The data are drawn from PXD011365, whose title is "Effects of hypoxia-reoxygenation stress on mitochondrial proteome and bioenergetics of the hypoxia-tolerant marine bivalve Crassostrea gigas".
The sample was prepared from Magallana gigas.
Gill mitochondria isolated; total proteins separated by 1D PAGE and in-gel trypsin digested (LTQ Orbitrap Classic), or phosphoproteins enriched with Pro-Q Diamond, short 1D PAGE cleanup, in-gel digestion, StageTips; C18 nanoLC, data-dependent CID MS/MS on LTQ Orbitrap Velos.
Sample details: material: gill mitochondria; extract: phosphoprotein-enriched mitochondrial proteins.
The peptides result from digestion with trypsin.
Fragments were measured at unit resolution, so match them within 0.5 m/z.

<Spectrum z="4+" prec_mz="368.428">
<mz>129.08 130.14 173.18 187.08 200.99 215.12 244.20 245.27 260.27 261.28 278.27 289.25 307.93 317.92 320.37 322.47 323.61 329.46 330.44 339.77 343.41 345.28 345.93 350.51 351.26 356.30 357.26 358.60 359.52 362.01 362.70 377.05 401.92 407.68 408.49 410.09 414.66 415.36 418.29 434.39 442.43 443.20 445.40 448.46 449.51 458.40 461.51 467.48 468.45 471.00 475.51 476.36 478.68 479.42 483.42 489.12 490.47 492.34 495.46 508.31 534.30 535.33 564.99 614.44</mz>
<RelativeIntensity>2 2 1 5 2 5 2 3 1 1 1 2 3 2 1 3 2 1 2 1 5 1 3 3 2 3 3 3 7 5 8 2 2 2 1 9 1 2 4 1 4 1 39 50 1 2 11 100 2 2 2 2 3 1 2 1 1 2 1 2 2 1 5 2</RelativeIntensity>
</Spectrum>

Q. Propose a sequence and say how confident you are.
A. AGDVYHIGHSC(cam)VR
Confidence in the match: confident, 99%

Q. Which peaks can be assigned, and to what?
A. 483.42 y8++ | 564.99 y9++ | 614.44 y10++ | 410.09 y10+++ | 448.46 y11+++ | 467.48 y12+++ | 129.08 b2+ | 461.51 y12-H2O+++

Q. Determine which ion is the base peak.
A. You are looking at y12+++ at m/z 467.48, which corresponds to the last 12 residues (GDVYHIGHSCVR), charge 3+.

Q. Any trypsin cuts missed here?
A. None present.

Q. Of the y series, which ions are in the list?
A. y8, y9, y10, y11 and y12.